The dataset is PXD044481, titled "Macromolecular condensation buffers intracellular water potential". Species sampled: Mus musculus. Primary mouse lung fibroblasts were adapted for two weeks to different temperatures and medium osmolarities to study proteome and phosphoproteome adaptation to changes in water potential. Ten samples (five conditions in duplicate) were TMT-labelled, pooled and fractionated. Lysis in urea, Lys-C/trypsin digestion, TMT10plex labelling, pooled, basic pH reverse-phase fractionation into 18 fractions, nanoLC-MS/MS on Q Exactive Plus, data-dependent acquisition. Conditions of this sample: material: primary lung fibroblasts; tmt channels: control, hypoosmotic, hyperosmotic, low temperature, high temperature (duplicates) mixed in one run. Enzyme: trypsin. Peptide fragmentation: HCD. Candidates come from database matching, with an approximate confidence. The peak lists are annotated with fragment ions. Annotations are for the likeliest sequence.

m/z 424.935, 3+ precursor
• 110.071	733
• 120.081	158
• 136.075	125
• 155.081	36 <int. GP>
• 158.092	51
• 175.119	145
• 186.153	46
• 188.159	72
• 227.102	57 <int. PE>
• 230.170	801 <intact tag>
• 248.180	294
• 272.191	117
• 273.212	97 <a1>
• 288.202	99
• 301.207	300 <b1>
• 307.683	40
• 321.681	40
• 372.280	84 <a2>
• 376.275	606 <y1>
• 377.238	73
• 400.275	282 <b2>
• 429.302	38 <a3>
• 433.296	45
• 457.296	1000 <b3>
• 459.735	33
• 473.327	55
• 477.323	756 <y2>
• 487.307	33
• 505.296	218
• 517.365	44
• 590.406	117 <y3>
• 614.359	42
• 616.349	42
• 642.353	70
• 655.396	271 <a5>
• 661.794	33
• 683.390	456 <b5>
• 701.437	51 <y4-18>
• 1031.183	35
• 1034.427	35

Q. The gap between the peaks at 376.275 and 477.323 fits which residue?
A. The gap equals 101.048 and corresponds to threonine (T), which has a residue mass of 101.048.

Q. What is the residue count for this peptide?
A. It contains 8 residues.

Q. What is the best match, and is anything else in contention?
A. (tmt)-AVGPEITK(tmt)
Estimated confidence: 99%
Alternative assignments: none in contention

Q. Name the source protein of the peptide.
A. Serine/threonine-protein phosphatase 2A 65 kDa regulatory subunit A alpha isoform (Ppp2r1a, Q76MZ3), residues 273 to 280.